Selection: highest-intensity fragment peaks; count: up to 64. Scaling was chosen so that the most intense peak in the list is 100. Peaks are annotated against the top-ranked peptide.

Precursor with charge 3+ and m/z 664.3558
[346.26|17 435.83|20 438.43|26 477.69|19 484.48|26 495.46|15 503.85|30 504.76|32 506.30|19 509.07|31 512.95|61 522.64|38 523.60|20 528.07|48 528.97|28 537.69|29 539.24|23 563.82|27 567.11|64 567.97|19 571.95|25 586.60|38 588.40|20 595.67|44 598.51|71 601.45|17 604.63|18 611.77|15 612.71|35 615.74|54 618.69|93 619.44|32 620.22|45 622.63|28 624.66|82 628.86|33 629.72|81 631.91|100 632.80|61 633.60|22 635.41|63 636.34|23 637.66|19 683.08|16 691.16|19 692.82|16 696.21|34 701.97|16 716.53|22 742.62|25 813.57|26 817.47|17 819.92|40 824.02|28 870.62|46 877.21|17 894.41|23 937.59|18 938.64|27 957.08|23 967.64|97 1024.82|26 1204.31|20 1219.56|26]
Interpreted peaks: y10 967.64, b11^2+ 512.95, y11^2+ or y17^3+ 528.07, y9 870.62, y16^3+ 509.07, y10^2+ 484.48, y8 813.57, y7 716.53, y5 588.40, y9^2+ 435.83, b6-H2O 506.30, b10 937.59
Peptide candidates:
#1 VRGPGGNGNKSPGPGAQATIR (prob. 90%)
Error: -0.0 ppm
Explained intensity: 20%
Source protein: Small ribosomal subunit protein uS11 (rps11, A0A558G968)
Residues: 79-99
Observed mass: 1990.046 Da

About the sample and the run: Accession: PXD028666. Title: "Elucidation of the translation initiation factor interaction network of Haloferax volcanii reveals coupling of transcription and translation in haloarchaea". The sample analysed here came from Haloferax volcanii. Recorded for this sample: material: cytoplasmic extract, nickel affinity eluate; extract: His6-tag co-affinity isolation, tryptic digest. The protein sample was treated with trypsin for digestion. The instrument was LTQ Orbitrap Velos, and the fragmentation method was CID. Fragment m/z values are accurate only to about 0.5.